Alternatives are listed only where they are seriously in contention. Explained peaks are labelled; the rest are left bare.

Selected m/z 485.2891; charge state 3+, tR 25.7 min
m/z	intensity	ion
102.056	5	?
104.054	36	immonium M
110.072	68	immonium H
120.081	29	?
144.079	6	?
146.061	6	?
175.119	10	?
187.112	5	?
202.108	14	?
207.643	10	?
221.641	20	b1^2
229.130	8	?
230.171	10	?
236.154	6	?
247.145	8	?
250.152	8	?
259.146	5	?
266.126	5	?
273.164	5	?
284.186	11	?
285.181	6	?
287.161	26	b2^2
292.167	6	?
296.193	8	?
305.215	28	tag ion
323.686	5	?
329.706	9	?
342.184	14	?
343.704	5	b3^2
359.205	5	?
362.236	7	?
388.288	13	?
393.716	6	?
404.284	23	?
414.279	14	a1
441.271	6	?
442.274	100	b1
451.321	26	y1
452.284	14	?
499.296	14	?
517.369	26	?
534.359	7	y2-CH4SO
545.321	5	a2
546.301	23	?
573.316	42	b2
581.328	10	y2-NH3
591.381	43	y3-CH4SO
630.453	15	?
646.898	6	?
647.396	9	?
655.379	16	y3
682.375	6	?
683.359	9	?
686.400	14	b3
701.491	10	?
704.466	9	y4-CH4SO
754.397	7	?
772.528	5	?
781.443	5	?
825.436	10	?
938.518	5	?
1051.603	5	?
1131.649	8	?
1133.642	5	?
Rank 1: [+304.2071]-HMLIGM[+15.9949]K[+304.2071]
Match probability: 85%
Lower-ranked matches: something else, probability 15%
PTMs: a TMTpro tag on the N-terminus, oxidation on M6 and a TMTpro tag on K7
Chemical formula: C52[13C]14H114N12[15N]4O15S2
Calculated monoisotopic mass: 1452.8442 Da
Mass error: +0.9 ppm
Matched intensity: 52%
Cleavages seen: 5 of 6
Species: Mus musculus
Neutral mass: 1452.845 Da
Likely also present: [+304.2071]-VLIAAHGNSLR [z=3] - y1 175.12, b2 517.37, y5 546.30, b3 630.45, y6 683.36, b4 701.49, y7 754.40, b5 772.53, y8 825.44, y9 938.52, y10 1051.60

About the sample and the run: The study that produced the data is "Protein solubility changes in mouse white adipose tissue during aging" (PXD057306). Sample source (organism): Mus musculus. The sample: run type: fraction series; material: white adipose tissue; fraction: basic pH reverse phase fraction 40. The proteins were cleaved with trypsin. Data were collected with HCD fragmentation on Q Exactive HF.